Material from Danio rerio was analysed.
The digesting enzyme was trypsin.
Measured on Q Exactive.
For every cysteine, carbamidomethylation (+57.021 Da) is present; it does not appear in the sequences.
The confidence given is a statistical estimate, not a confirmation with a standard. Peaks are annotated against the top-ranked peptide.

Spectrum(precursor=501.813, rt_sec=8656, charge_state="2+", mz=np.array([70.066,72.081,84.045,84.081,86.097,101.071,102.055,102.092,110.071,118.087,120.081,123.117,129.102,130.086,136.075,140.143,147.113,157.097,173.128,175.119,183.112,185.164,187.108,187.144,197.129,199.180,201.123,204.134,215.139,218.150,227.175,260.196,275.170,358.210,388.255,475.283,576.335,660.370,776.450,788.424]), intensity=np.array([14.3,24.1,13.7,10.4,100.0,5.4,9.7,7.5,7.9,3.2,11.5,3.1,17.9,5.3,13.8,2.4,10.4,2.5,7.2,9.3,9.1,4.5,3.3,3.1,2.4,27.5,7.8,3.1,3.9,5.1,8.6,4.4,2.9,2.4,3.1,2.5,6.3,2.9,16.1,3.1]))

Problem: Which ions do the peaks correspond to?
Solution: 147.113: y1, 260.196: y2, 388.255: y3, 475.283: y4, 576.335: y5, 776.450: y7, 227.175: b2, 129.102: y1-H2O, 130.086: y1-NH3, 199.180: a2, 173.128: internal LS-CO, 183.112: internal LS-H2O, 187.144: internal LT-CO, 197.129: internal LT-H2O, 201.123: internal LS, 215.139: internal LT, 84.045: imm(Q-NH3), 84.081: imm(K-NH3), 86.097: imm(L/I), 101.071: imm(Q)

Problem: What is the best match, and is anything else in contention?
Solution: LLSLTSQLK
Estimated confidence: high, 99%
Not ruled out: nothing close

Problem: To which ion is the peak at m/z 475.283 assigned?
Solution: m/z 475.283 = y4; the last 4 residues (SQLK), charge 1+.

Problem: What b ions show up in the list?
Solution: b2.